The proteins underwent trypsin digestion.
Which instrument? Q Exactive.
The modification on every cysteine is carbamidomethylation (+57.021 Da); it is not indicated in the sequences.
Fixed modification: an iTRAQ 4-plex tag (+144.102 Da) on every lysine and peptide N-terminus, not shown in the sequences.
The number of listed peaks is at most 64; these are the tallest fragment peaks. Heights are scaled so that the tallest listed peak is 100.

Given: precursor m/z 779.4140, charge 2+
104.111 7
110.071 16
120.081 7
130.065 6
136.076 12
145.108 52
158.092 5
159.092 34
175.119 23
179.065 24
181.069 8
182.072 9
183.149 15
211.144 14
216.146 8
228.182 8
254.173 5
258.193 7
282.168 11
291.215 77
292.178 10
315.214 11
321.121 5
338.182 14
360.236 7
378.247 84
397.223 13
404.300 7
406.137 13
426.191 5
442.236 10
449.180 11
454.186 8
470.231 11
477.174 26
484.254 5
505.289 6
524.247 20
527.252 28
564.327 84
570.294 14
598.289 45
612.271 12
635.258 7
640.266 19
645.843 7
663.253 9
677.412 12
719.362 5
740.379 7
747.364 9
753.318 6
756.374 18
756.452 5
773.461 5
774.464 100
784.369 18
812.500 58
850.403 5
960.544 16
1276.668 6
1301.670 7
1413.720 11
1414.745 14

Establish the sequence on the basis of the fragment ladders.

The precursor is at m/z 779.4140, its charge is 2+, and its neutral mass is 1556.813 Da.

y ladder (C-terminus first), start = water + proton (19.018):
y1 291.215: +272.197 = K(+144.10)
y2 378.247: +87.032 = S
y3 564.327: +186.080 = W
y4 677.412: +113.085 = L/I
y5 774.464: +97.052 = P
y6 960.544: +186.080 = W
y? 1276.668: +316.124 = a gap, perhaps C(+57.02) + R
Taking the last y ion from MH+ leaves 281.15 = H with the terminal +144.10

The b series is read from the N-terminus and starts from a proton (1.007):
b1 282.168: +281.161 = H with the terminal +144.10
b3 470.231: +188.063 = a gap, perhaps G + M, or S + T
b4 527.252: +57.021 = G
b5 598.289: +71.037 = A
b6 784.369: +186.080 = W

Combined: H[188.063 Da]GAWPLWSK. These steps give only the mass of each gap. L = Leu or Ile.

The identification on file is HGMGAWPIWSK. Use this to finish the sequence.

GM weighs 188.062, for the gap of 188.063.
Whole peptide: calculated 1556.817 Da, measured 1556.813.

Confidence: 0.99
Peak assignments:
y5 774.464
y3 564.327
y2 378.247
y1 291.215
intact tag 145.108
b5 598.289
W immonium 159.092
b4 527.252
b6 784.369
a6 756.374
H immonium 110.071
y6 960.544
int PI-28 183.149
int PI 211.144
a5 570.294
int WPI 397.223
y4 677.412
b1 282.168
b3 470.231
a3 442.236
y2-18 360.236
y10 1276.668
a1 254.173
int PIWS 484.254
y5-18 756.452